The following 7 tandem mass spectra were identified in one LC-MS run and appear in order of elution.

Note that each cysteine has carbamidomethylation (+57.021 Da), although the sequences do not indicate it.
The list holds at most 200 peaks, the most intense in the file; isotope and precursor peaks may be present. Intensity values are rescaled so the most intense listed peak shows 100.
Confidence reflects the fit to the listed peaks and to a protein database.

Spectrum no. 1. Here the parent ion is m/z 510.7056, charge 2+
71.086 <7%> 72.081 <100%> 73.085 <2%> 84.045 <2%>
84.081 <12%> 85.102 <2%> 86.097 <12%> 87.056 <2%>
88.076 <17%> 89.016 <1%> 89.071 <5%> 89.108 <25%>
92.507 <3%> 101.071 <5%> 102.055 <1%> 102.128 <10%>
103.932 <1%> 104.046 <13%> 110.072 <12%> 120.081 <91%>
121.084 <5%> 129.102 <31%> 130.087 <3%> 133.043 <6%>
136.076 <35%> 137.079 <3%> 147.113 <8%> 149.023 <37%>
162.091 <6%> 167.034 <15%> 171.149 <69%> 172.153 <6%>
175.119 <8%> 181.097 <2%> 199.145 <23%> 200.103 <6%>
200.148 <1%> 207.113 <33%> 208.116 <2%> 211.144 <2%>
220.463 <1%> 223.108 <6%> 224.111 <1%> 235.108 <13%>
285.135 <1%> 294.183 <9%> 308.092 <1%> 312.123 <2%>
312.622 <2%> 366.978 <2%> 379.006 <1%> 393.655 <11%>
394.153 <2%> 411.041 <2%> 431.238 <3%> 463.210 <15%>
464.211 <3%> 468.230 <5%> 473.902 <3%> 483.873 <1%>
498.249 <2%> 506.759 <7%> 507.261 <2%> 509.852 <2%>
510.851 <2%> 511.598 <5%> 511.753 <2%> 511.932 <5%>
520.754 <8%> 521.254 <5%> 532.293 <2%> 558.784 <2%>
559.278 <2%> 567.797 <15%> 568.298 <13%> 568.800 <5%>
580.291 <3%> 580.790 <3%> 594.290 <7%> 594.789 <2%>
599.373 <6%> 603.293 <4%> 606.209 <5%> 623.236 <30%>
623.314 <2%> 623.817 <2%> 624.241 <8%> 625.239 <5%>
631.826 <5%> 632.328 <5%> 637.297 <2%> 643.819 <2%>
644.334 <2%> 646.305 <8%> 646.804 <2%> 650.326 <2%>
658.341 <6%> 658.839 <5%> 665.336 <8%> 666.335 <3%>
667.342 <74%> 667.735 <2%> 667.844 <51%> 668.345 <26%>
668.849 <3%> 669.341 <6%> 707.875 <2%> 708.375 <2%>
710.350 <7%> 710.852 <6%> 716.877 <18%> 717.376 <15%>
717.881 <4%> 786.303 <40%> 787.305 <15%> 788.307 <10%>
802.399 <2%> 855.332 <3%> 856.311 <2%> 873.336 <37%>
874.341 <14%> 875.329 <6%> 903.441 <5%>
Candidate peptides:
1) FSYCCQR [99%]
Elemental formula: C42H61N13O13S2
Error: +1.3 ppm
Cleavages seen: 5 of 6
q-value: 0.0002
Peak assignments: 175.119 (y1+) | 463.210 (y3+) | 623.236 (y4+) | 312.123 (y4++) | 786.303 (y5+) | 393.655 (y5++) | 873.336 (y6+) | 235.108 (b2+) | 606.209 (y4-NH3+) | 855.332 (y6-H2O+) | 856.311 (y6-NH3+) | 207.113 (a2+) | 84.045 (immonium Q-NH3) | 101.071 (immonium Q) | 120.081 (immonium F) | 133.043 (immonium C(cam)) | 136.076 (immonium Y) | 121.084 (immonium F isotope) | 137.079 (immonium Y isotope) | 208.116 (a2+ isotope) | 394.153 (y5++ isotope) | 464.211 (y3+ isotope) | 624.241 (y4+ isotope) | 625.239 (y4+ 2nd isotope) | 787.305 (y5+ isotope) | 788.307 (y5+ 2nd isotope) | 874.341 (y6+ isotope)

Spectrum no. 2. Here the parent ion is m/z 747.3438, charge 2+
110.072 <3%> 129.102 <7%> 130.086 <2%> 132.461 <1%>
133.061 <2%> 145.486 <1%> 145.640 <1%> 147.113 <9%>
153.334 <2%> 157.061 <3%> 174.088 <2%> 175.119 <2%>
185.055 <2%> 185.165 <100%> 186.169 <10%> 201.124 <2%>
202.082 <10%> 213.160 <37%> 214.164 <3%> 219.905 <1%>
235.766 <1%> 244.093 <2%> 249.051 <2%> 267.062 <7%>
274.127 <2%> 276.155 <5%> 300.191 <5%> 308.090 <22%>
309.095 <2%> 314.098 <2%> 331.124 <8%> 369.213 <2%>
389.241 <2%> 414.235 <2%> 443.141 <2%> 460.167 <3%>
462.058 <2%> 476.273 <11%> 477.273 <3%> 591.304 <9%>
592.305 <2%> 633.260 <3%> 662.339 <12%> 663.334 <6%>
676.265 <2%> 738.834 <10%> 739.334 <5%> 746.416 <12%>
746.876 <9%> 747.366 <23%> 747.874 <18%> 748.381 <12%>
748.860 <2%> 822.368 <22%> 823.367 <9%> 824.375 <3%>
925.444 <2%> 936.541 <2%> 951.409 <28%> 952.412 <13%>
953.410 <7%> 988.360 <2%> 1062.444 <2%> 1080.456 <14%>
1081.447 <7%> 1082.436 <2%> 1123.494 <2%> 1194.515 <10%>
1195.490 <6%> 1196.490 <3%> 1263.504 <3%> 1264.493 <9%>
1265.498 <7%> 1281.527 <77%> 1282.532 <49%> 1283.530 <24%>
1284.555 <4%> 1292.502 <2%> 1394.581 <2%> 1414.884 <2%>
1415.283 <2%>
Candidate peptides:
1) VISNEECADSLEK [99%]
Elemental formula: C60H100N16O26S
Error: +1.0 ppm
Cleavages seen: 11 of 12
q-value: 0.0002
Peak assignments: 147.113 (y1+) | 276.155 (y2+) | 389.241 (y3+) | 476.273 (y4+) | 591.304 (y5+) | 662.339 (y6+) | 822.368 (y7+) | 951.409 (y8+) | 1080.456 (y9+) | 1281.527 (y11+) | 213.160 (b2+) | 300.191 (b3+) | 414.235 (b4+) | 129.102 (y1-H2O+) | 130.086 (y1-NH3+) | 1062.444 (y9-H2O+) | 1264.493 (y11-NH3+) | 185.165 (a2+) | 738.834 (precursor-NH3++) | 174.088 (internal SN-CO) | 201.124 (internal IS) | 202.082 (internal SN) | 244.093 (internal NE) | 331.124 (internal SNE) | 460.167 (internal SNEE) | 186.169 (a2+ isotope) | 214.164 (b2+ isotope) | 477.273 (y4+ isotope) | 592.305 (y5+ isotope) | 739.334 (precursor-NH3++ isotope) | 823.367 (y7+ isotope) | 824.375 (y7+ 2nd isotope) | 952.412 (y8+ isotope) | 953.410 (y8+ 2nd isotope) | 1265.498 (y11-NH3+ isotope) | 1282.532 (y11+ isotope) | 1283.530 (y11+ 2nd isotope)

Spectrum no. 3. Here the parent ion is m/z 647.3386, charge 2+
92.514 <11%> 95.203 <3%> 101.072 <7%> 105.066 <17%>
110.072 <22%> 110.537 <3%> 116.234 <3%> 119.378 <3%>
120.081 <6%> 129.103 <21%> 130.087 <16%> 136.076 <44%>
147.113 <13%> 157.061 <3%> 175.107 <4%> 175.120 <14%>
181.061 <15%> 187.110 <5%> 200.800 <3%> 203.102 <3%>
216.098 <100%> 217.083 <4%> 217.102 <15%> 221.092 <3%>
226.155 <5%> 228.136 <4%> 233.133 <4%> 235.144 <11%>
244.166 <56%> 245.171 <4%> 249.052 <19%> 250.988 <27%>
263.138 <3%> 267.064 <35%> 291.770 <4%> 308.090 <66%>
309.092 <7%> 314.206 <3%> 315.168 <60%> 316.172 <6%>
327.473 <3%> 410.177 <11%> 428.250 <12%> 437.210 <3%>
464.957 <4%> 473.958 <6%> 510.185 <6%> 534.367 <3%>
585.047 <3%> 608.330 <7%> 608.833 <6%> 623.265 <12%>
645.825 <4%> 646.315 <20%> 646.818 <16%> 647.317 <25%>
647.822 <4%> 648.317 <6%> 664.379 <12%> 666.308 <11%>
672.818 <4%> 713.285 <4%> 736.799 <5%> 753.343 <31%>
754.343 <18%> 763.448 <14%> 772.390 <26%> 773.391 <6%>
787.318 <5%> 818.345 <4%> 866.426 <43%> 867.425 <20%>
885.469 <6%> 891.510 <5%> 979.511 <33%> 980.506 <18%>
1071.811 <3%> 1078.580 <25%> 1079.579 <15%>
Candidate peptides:
1) SQVILSSGYDPK [99%]
Elemental formula: C57H92N14O20
Error: +1.1 ppm
Cleavages seen: 7 of 11
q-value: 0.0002
Peak assignments: 147.113 (y1+) | 244.166 (y2+) | 666.308 (y6+) | 753.343 (y7+) | 866.426 (y8+) | 979.511 (y9+) | 1078.580 (y10+) | 216.098 (b2+) | 315.168 (b3+) | 428.250 (b4+) | 129.103 (y1-H2O+) | 130.087 (y1-NH3+) | 226.155 (y2-H2O+) | 221.092 (internal GY) | 228.136 (internal QV) | 314.206 (internal ILS) | 101.072 (immonium Q) | 136.076 (immonium Y) | 217.102 (b2+ isotope) | 245.171 (y2+ isotope) | 316.172 (b3+ isotope) | 754.343 (y7+ isotope) | 867.425 (y8+ isotope) | 980.506 (y9+ isotope) | 1079.579 (y10+ isotope)

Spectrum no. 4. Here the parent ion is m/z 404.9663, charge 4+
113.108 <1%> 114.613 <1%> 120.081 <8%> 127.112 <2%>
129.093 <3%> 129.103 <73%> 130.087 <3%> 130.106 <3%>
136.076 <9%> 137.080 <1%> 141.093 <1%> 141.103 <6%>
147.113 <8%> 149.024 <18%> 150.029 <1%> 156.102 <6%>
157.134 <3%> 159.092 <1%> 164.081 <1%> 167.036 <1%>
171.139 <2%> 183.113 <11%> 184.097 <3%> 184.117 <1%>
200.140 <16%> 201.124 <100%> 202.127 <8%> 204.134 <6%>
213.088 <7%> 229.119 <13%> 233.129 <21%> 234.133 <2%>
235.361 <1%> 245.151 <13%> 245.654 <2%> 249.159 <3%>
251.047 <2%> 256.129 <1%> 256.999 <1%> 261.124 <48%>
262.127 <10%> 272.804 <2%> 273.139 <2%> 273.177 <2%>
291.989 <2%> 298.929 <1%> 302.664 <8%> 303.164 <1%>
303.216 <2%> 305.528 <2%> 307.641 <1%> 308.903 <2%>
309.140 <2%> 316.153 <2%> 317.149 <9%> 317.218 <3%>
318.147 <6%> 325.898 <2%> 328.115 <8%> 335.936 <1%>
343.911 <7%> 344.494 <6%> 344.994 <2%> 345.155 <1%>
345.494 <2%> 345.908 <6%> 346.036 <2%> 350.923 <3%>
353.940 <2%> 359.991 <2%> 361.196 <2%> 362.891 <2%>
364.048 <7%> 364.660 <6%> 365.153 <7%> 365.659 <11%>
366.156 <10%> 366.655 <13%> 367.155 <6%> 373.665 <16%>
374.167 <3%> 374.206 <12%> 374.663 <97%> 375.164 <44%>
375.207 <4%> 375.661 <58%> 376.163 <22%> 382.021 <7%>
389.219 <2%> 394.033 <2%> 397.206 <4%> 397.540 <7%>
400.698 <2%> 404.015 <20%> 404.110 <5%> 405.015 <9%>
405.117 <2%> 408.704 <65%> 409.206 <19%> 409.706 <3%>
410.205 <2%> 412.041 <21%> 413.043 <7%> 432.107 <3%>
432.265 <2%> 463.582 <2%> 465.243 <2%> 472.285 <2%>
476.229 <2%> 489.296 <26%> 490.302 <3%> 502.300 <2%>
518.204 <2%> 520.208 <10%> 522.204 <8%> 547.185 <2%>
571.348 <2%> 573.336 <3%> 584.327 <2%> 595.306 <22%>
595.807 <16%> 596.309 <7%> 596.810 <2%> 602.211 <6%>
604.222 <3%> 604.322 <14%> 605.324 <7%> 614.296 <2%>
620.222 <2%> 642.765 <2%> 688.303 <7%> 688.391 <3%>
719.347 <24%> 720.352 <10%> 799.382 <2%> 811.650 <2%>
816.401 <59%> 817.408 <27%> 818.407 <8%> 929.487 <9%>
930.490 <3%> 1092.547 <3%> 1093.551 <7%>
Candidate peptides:
1) DLAKPYIPDDWRK [99%]
Elemental formula: C75H113N19O21
Error: +0.2 ppm
Cleavages seen: 10 of 12
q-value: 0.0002
Peak assignments: 147.113 (y1+) | 303.216 (y2+) | 489.296 (y3+) | 245.151 (y3++) | 604.322 (y4+) | 302.664 (y4++) | 719.347 (y5+) | 816.401 (y6+) | 408.704 (y6++) | 272.804 (y6+++) | 929.487 (y7+) | 465.243 (y7++) | 1092.547 (y8+) | 595.306 (y9++) | 397.206 (y9+++) | 463.582 (y11+++) | 229.119 (b2+) | 129.103 (y1-H2O+) | 130.087 (y1-NH3+) | 799.382 (y6-NH3+) | 201.124 (a2+) | 328.115 (internal PDD) | 374.206 (internal PYI) | 389.219 (internal KPY) | 502.300 (internal KPYI) | 136.076 (immonium Y) | 159.092 (immonium W) | 130.106 (y1-H2O+ isotope) | 137.080 (immonium Y isotope) | 202.127 (a2+ isotope) | 245.654 (y3++ isotope) | 303.164 (y4++ isotope) | 375.207 (internal PYI isotope) | 409.206 (y6++ isotope) | 409.706 (y6++ 2nd isotope) | 410.205 (y6++ 3rd isotope) | 490.302 (y3+ isotope) | 595.807 (y9++ isotope) | 596.309 (y9++ 2nd isotope) | 596.810 (y9++ 3rd isotope) | 605.324 (y4+ isotope) | 720.352 (y5+ isotope) | 817.408 (y6+ isotope) | 818.407 (y6+ 2nd isotope) | 930.490 (y7+ isotope)

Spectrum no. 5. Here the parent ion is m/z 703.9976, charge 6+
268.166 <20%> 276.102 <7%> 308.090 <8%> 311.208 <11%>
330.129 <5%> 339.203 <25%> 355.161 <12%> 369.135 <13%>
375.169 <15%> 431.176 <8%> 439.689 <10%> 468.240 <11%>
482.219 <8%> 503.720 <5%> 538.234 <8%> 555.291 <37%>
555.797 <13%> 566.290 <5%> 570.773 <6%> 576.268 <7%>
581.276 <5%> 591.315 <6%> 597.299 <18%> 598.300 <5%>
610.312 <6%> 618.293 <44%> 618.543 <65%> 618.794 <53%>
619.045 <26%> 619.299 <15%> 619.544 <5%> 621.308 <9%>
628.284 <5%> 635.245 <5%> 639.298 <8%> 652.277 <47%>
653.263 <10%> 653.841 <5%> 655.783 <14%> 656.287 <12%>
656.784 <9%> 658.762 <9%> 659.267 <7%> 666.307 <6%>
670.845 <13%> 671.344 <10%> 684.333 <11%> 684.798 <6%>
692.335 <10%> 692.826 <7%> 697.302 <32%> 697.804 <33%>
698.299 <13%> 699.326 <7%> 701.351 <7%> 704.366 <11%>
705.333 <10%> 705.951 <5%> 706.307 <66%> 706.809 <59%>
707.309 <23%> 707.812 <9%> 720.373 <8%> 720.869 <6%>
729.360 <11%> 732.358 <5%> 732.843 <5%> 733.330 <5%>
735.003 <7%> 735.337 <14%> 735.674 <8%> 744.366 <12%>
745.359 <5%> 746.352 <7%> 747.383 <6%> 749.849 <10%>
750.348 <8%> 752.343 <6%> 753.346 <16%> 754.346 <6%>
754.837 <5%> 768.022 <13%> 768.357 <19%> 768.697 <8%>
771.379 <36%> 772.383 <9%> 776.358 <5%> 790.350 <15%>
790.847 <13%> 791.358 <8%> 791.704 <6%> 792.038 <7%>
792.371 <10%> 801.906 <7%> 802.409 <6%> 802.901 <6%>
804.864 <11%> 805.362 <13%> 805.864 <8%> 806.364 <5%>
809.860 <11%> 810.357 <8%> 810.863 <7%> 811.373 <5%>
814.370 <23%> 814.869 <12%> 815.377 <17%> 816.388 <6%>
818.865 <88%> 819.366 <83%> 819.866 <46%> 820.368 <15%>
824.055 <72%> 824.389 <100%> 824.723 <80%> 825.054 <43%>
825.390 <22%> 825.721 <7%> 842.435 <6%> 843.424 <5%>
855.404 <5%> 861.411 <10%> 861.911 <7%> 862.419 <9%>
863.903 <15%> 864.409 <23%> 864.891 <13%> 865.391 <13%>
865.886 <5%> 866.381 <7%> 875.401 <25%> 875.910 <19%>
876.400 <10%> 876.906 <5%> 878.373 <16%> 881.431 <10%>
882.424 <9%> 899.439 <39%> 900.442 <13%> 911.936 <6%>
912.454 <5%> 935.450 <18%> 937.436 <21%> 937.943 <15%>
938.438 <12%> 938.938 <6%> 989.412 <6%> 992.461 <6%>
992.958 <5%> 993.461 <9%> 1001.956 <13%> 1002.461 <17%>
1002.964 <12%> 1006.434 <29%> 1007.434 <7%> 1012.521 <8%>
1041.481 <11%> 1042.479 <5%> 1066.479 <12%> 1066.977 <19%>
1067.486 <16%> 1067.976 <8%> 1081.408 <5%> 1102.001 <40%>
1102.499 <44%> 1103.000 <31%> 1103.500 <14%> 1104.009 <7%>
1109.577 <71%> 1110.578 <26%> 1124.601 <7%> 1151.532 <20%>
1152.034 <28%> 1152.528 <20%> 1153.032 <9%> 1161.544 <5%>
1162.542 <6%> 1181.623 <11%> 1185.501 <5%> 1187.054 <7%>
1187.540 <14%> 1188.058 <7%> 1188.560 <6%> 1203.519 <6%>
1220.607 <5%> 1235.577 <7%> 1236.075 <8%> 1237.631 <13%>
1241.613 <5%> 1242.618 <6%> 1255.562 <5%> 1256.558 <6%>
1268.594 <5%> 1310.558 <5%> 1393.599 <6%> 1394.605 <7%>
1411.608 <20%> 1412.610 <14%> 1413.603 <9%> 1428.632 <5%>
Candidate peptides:
1) AHCIYGLHNDETPAGLPAVAEEFVEDKDVCKNYEEAK [99%]
Elemental formula: C183H276N48O63S2
Error: +2.6 ppm
Cleavages seen: 24 of 36
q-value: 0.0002
Peak assignments: 639.298 (y5+) | 753.346 (y6+) | 881.431 (y7+) | 1041.481 (y8+) | 570.773 (y9++) | 1255.562 (y10+) | 628.284 (y10++) | 692.335 (y11++) | 749.849 (y12++) | 814.370 (y13++) | 863.903 (y14++) | 576.268 (y14+++) | 937.436 (y15++) | 1001.956 (y16++) | 1102.001 (y18++) | 735.003 (y18+++) | 1151.532 (y19++) | 768.022 (y19+++) | 1187.054 (y20++) | 791.704 (y20+++) | 1235.577 (y21++) | 824.055 (y21+++) | 369.135 (b3+) | 482.219 (b4+) | 1066.479 (b9+) | 1310.558 (b11+) | 655.783 (b11++) | 1411.608 (b12+) | 706.307 (b12++) | 754.837 (b13++) | 790.350 (b14++) | 818.865 (b15++) | 875.401 (b16++) | 735.337 (y6-H2O+) | 864.409 (y7-NH3+) | 805.362 (y13-H2O++) | 1393.599 (b12-H2O+) | 697.302 (b12-H2O++) | 697.804 (b12-NH3++) | 809.860 (b15-H2O++) | 268.166 (internal GLP) | 330.129 (internal AEE) | 339.203 (internal PAGL) | 656.287 (b11++ isotope) | 656.784 (b11++ 2nd isotope) | 698.299 (b12-NH3++ isotope) | 706.809 (b12++ isotope) | 707.309 (b12++ 2nd isotope) | 707.812 (b12++ 3rd isotope) | 750.348 (y12++ isotope) | 754.346 (y6+ isotope) | 768.357 (y19+++ isotope) | 768.697 (y19+++ 2nd isotope) | 790.847 (b14++ isotope) | 792.038 (y20+++ isotope) | 792.371 (y20+++ 2nd isotope) | 805.864 (y13-H2O++ isotope) | 806.364 (y13-H2O++ 2nd isotope) | 810.357 (b15-H2O++ isotope) | 810.863 (b15-H2O++ 2nd isotope) | 814.869 (y13++ isotope) | 815.377 (y13++ 2nd isotope) | 819.366 (b15++ isotope) | 819.866 (b15++ 2nd isotope) | 820.368 (b15++ 3rd isotope) | 824.389 (y21+++ isotope) | 824.723 (y21+++ 2nd isotope) | 825.054 (y21+++ 3rd isotope) | 875.910 (b16++ isotope) | 937.943 (y15++ isotope) | 938.438 (y15++ 2nd isotope) | 938.938 (y15++ 3rd isotope) | 1002.461 (y16++ isotope) | 1002.964 (y16++ 2nd isotope) | 1042.479 (y8+ isotope) | 1102.499 (y18++ isotope) | 1103.000 (y18++ 2nd isotope) | 1103.500 (y18++ 3rd isotope) | 1152.034 (y19++ isotope) | 1152.528 (y19++ 2nd isotope) | 1153.032 (y19++ 3rd isotope) | 1236.075 (y21++ isotope) | 1256.558 (y10+ isotope) | 1394.605 (b12-H2O+ isotope) | 1412.610 (b12+ isotope) | 1413.603 (b12+ 2nd isotope)

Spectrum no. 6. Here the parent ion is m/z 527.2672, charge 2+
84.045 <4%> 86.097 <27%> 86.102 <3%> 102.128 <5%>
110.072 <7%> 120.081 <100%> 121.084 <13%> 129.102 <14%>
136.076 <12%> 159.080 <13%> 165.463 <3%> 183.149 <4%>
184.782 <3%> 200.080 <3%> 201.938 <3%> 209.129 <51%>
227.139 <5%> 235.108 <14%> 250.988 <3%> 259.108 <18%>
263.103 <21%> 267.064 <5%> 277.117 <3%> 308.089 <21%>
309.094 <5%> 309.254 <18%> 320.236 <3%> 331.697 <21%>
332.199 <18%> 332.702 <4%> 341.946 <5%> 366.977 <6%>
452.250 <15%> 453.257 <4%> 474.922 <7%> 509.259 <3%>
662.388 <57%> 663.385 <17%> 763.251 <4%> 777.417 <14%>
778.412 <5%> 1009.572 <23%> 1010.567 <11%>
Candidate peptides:
1) [Acetyl]-SFDPISFAK [90%]
Elemental formula: C50H72N10O15
Error: +1.9 ppm
Cleavages seen: 3 of 8
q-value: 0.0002
Peak assignments: 452.250 (y4+) | 662.388 (y6+) | 331.697 (y6++) | 777.417 (y7+) | 277.117 (b2+) | 129.102 (y1-H2O+) | 259.108 (b2-H2O+) | 235.108 (internal SF) | 263.103 (internal FD) | 86.097 (immonium L/I) | 120.081 (immonium F) | 121.084 (immonium F isotope) | 332.199 (y6++ isotope) | 332.702 (y6++ 2nd isotope) | 453.257 (y4+ isotope) | 663.385 (y6+ isotope)

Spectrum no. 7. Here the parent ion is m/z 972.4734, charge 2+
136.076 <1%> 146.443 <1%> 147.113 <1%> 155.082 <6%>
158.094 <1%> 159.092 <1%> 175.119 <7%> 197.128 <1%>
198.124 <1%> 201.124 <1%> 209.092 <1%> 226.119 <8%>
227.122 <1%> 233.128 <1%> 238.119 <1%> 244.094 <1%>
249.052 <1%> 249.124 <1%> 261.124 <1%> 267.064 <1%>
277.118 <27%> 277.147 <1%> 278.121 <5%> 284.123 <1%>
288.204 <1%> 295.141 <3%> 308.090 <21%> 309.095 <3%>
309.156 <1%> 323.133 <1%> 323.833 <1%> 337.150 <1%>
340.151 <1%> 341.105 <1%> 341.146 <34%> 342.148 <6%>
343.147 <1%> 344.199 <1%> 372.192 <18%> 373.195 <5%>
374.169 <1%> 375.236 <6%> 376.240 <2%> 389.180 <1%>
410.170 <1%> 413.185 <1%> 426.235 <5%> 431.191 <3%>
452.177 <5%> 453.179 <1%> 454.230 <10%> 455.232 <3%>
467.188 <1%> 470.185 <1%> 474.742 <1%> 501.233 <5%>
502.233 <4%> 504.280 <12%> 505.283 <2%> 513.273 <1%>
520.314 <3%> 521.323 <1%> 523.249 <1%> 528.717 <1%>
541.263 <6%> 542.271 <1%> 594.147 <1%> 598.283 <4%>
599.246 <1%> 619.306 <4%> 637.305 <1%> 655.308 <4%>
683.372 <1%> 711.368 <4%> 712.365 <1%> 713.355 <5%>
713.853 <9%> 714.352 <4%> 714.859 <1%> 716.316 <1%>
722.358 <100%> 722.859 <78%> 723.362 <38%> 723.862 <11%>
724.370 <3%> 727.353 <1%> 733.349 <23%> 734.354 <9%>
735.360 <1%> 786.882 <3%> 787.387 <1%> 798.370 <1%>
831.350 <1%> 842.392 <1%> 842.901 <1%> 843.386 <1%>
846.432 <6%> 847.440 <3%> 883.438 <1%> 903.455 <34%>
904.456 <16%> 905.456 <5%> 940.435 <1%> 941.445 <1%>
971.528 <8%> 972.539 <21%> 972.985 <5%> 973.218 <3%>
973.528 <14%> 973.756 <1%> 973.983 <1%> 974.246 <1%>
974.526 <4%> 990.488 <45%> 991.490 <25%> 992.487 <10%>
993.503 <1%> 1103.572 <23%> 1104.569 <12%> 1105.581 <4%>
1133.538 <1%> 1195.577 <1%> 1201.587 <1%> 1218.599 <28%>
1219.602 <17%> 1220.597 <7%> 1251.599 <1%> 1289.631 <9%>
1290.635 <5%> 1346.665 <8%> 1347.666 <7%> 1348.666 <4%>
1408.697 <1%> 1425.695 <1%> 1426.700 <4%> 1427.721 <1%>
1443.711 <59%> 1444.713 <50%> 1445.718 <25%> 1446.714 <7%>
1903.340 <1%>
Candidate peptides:
1) [Gln->pyro-Glu]-QIFEPGADLSGINDESLR [99%]
Elemental formula: C84H130N22O31
Error: +2.6 ppm
Cleavages seen: 15 of 17
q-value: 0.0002
Peak assignments: 175.119 (y1+) | 288.204 (y2+) | 375.236 (y3+) | 504.280 (y4+) | 619.306 (y5+) | 733.349 (y6+) | 846.432 (y7+) | 903.455 (y8+) | 990.488 (y9+) | 1103.572 (y10+) | 1218.599 (y11+) | 1289.631 (y12+) | 1346.665 (y13+) | 1443.711 (y14+) | 722.358 (y14++) | 786.882 (y15++) | 372.192 (b3+) | 501.233 (b4+) | 598.283 (b5+) | 655.308 (b6+) | 158.094 (y1-NH3+) | 716.316 (y6-NH3+) | 1425.695 (y14-H2O+) | 713.355 (y14-H2O++) | 713.853 (y14-NH3++) | 637.305 (b6-H2O+) | 197.128 (a2+) | 344.199 (a3+) | 155.082 (internal PG) | 201.124 (internal LS) | 226.119 (internal PGA) | 244.094 (internal GAD) | 249.124 (internal FE-CO) | 277.118 (internal FE) | 284.123 (internal EPG) | 341.146 (internal PGAD) | 374.169 (internal FEP) | 431.191 (internal FEPG) | 454.230 (internal PGADL) | 541.263 (internal PGADLS) | 227.122 (internal PGA isotope) | 278.121 (internal FE isotope) | 342.148 (internal PGAD isotope) | 343.147 (internal PGAD 2nd isotope) | 373.195 (b3+ isotope) | 376.240 (y3+ isotope) | 455.232 (internal PGADL isotope) | 505.283 (y4+ isotope) | 542.271 (internal PGADLS isotope) | 714.352 (y14-NH3++ isotope) | 714.859 (y14-NH3++ 2nd isotope) | 722.859 (y14++ isotope) | 723.362 (y14++ 2nd isotope) | 723.862 (y14++ 3rd isotope) | 734.354 (y6+ isotope) | 735.360 (y6+ 2nd isotope) | 787.387 (y15++ isotope) | 847.440 (y7+ isotope) | 904.456 (y8+ isotope) | 905.456 (y8+ 2nd isotope) | 991.490 (y9+ isotope) | 992.487 (y9+ 2nd isotope) | 1104.569 (y10+ isotope) | 1105.581 (y10+ 2nd isotope) | 1219.602 (y11+ isotope) | 1220.597 (y11+ 2nd isotope) | 1290.635 (y12+ isotope) | 1347.666 (y13+ isotope) | 1348.666 (y13+ 2nd isotope) | 1444.713 (y14+ isotope) | 1445.718 (y14+ 2nd isotope) | 1446.714 (y14+ 3rd isotope)

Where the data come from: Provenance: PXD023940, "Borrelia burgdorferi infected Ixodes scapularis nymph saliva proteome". Protease for the digest: trypsin. Instrument for these spectra: Q Exactive.